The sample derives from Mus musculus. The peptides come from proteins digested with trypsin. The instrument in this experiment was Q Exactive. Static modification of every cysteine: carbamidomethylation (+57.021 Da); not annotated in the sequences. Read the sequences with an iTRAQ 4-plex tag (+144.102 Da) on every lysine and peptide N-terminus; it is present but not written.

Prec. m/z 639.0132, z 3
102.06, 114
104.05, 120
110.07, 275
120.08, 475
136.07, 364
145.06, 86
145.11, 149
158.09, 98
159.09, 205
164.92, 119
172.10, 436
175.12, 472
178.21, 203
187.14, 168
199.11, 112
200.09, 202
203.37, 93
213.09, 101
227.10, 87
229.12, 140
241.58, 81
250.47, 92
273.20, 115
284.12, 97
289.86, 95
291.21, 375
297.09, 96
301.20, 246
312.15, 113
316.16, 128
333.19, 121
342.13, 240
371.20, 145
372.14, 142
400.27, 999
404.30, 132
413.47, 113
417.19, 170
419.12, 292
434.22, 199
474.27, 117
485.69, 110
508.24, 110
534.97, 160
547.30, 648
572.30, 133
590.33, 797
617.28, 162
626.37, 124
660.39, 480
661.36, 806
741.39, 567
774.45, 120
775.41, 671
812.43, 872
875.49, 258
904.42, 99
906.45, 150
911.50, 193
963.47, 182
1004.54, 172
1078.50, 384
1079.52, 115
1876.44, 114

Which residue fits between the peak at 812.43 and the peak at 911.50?
For a gap of 99.07, the match is valine (V), with residue mass 99.07.

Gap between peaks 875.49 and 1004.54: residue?
The gap is 129.05, which matches glutamate (E), residue mass 129.04.

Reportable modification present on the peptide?
No, there is none to report.

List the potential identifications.
GVVPEDAVETLAGSLGTR (confidence 99%)

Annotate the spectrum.
175.12: y1 +R
333.19: y3 +GT
590.33: y6 +GSL
661.36: y7 +A
774.45: y8 +L
875.49: y9 +T
1004.54: y10 +E
301.20: b2 +GV
400.27: b3 +V
626.37: b5 +PE
741.39: b6 +D
812.43: b7 +A
911.50: b8 +V
158.09: y1-NH3
316.16: y3-NH3
273.20: a2
342.13: PED internal
102.06: imm(E)
145.11: intact tag

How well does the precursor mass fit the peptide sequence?
Calculated m/z 639.0133 implies an error of -0.1 ppm.

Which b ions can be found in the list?
b2, b3, b5, b6, b7 and b8.

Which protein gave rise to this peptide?
Calpastatin (Cast, P51125), residues 505 to 522.